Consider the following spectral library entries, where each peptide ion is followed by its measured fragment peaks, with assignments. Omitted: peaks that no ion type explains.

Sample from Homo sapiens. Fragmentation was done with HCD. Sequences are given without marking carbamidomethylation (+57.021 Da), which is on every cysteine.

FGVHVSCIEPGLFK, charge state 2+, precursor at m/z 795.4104
  102.06|5 imm E
  110.07|87 imm H
  120.08|45 imm F
  127.09|2 PG-CO internal
  129.10|41 y1-H2O
  130.09|20 y1-NH3
  143.12|5 GL-CO internal
  147.11|39 y1
  155.08|16 PG internal
  171.11|3 GL internal
  205.10|9 b2
  209.14|32 VH-CO internal
  215.14|4 IE-CO internal
  225.12|4 IE-H2O internal
  233.16|5 LF-CO internal
  237.13|35 VH internal
  243.13|5 IE internal
  261.16|2 LF internal
  268.17|16 PGL internal
  276.17|8 a3
  294.16|5 GVH internal
  294.18|44 y2
  336.20|2 VHV internal
  393.22|3 GVHV internal
  407.26|5 y3
  413.23|33 a4
  415.23|10 PGLF internal
  441.22|52 b4
  464.29|5 y4
  490.20|4 SCIE internal
  512.30|27 a5
  540.29|34 b5
  561.34|100 y5
  592.27|4 b11 2+
  627.33|7 b6
  643.83|22 y11 2+
  672.38|9 y6-H2O
  690.38|9 y6
  693.37|2 y12 2+
  759.36|4 a7
  769.34|4 b7-H2O
  787.35|6 b7
  803.46|4 y7
  900.44|10 b8
  963.49|6 y8
  1001.49|2 a9
  1029.48|26 b9
  1050.53|47 y9
  1149.60|21 y10
  1183.56|8 b11
  1269.64|5 y11-NH3
  1286.64|4 y11
  1296.65|8 b12
Assignment confidence: near certain